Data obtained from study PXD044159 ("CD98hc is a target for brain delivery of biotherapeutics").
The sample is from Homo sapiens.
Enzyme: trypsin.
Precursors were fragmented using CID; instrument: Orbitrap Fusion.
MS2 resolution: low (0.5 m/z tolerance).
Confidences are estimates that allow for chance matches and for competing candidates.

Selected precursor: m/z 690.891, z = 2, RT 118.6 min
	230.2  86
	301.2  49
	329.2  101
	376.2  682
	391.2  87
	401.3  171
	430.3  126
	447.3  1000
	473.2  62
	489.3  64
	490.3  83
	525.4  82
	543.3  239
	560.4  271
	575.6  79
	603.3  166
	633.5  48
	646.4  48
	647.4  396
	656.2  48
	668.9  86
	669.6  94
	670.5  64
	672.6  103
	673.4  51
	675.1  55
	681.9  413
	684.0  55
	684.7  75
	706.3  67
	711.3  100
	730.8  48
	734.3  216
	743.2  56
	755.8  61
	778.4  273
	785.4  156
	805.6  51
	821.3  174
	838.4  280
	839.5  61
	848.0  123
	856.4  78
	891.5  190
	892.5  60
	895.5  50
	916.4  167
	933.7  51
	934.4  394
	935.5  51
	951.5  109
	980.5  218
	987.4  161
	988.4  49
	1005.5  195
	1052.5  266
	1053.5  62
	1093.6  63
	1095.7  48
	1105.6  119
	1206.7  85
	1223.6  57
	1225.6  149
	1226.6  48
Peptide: FQDVLMSLAK[TMT6plex] [99%]
Mods: a TMT 6/10/11-plex tag on K10; Formula: C60[13C]4H106N13[15N]O17S; Calculated monoisotopic mass: 1379.7686 Da; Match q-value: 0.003; Measured neutral mass: 1379.767 Da; Residues whose order the peaks leave open: F1-Q2
Fragment assignments: y2 = 447.3, y1 = 376.2, parent-H2O++ = 681.9, y4 = 647.4, b8 = 934.4, y5 = 778.4, y3 = 560.4, y3-NH3 = 543.3, b6 = 734.3, b9 = 1005.5, y6 = 891.5, b7 = 821.3, b8-H2O = 916.4, b5 = 603.3, b9-H2O = 987.4, y2-NH3 = 430.3, y8 = 1105.6, b3 = 391.2, b4 = 490.3, a6 = 706.3, b4-NH3 = 473.2, y6 isotope = 892.5, b8 isotope = 935.5